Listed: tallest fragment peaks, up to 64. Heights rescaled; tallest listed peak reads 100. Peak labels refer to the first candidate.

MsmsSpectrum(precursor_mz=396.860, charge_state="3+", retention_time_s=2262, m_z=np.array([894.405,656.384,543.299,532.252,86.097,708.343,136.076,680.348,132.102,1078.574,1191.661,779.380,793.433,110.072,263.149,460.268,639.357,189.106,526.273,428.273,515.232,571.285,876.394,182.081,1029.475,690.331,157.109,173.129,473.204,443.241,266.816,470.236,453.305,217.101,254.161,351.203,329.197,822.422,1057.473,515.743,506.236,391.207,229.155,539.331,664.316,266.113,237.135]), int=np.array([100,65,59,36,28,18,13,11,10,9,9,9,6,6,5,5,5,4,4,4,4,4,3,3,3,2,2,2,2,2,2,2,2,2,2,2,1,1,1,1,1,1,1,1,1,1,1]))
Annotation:
ion	m/z
y1	132.10
b2	254.16
b4	470.24
b5	571.29
b6	708.34
b7	779.38
b8	894.41
b9	1057.47
b2-NH3	237.14
b6-H2O	690.33
b8-H2O	876.39
a6	680.35
a9	1029.48
L/I immonium	86.10
H immonium	110.07
Y immonium	136.08
Candidate sequences:
1) RPSETHADYL	very strong, 99%
Modifications: none
Elemental formula: C51H77N15O18
Monoisotopic mass: 1187.5571 Da
Neutral mass: 1187.558 Da
Stretches of unproven order: R1-P2, S3-E4

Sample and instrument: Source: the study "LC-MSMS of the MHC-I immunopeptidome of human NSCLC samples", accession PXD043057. The sample was sourced from Homo sapiens. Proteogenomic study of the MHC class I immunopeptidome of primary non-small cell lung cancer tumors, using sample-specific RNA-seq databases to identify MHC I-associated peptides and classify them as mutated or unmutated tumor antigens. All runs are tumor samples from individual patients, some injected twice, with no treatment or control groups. Recorded for this sample: material: lung tumor tissue; clinical group: non-small cell lung carcinoma; extract: MHC class I immunoprecipitation (W6/32), eluted peptides. Enzyme field: none; sample not digested. The data come from orbitrap.